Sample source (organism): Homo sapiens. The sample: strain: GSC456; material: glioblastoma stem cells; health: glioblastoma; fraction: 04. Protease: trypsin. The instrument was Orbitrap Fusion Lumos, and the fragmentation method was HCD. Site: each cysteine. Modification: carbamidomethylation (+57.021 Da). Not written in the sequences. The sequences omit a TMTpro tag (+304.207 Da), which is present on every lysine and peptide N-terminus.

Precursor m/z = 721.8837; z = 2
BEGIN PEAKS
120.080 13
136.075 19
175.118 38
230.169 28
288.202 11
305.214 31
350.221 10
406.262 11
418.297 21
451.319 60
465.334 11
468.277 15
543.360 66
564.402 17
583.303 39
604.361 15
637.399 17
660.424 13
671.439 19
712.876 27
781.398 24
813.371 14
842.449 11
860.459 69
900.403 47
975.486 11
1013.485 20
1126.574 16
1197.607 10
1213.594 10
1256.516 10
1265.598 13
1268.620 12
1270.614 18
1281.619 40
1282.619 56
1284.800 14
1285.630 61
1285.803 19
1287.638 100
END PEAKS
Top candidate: YDW(ox)DLLAAR
Posterior probability: 0.75
Precursor neutral mass: 1441.753 Da
What each peak is: {"y1 +R": 175.118, "y5": 543.360, "y7 +W(ox)D": 860.459, "y8 +D": 975.486, "b1 +Y": 468.277, "b2 +D": 583.303, "b4 +W(ox)D": 900.403, "b5 +L": 1013.485, "b6 +L": 1126.574, "b7 +A": 1197.607, "y7-H2O": 842.449, "parent-H2O++": 712.876, "immonium Y": 136.075, "tag ion": 305.214}